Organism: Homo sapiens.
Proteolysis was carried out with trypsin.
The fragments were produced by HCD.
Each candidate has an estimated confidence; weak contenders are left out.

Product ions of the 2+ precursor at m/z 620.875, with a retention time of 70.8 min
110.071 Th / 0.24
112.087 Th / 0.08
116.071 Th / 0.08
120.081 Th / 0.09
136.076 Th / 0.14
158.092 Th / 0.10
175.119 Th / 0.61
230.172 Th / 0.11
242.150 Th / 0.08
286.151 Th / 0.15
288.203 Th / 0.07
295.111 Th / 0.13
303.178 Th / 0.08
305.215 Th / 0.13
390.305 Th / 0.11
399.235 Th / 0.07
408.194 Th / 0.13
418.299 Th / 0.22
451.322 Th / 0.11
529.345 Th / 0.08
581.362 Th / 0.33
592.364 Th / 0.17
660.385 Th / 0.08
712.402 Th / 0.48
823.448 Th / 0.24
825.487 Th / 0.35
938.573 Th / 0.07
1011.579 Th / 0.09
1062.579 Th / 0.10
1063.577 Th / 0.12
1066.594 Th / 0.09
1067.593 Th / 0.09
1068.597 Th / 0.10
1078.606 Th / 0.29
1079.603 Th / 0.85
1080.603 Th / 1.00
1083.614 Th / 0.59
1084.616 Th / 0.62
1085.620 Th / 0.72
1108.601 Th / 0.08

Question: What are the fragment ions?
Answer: 175.12 y1 +R; 303.18 y2 +Q; 529.35 y4 +LL; 660.39 y5 +M; 823.45 y6 +Y; 418.30 b1 +[+304.2071]-I; 581.36 b2 +Y; 712.40 b3 +M; 825.49 b4 +L; 938.57 b5 +L; 158.09 y1-NH3; 286.15 y2-NH3; 399.24 y3-NH3; 390.31 a1; 408.19 int. YML; 112.09 imm(R-NH3); 136.08 imm(Y); 305.22 intact tag

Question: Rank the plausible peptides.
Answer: [+304.2071]-IYMLLQR (99%)

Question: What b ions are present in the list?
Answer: b1, b2, b3, b4 and b5.

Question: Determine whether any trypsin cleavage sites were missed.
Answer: Zero.